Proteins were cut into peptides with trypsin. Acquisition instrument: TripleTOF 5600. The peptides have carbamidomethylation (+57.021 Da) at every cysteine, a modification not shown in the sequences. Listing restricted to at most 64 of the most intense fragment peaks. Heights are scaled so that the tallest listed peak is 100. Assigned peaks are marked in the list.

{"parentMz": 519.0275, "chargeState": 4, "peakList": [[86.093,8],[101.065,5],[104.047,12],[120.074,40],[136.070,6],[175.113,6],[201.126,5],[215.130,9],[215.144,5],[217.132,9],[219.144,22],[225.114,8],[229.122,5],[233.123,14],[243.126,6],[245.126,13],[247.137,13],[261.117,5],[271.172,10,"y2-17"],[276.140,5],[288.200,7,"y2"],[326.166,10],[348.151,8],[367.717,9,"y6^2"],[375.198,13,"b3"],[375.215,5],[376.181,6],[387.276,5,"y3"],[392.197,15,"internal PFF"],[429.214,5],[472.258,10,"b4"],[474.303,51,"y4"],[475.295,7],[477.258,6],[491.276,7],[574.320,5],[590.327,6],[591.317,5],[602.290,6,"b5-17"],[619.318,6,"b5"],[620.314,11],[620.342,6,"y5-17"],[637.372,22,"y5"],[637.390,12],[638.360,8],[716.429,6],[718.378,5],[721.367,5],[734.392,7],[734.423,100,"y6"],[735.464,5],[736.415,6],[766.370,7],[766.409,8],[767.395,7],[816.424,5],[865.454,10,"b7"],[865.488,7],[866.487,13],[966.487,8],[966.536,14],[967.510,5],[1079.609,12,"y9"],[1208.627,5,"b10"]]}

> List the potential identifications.
VFQPFFVELTMPYSVIR - 0.99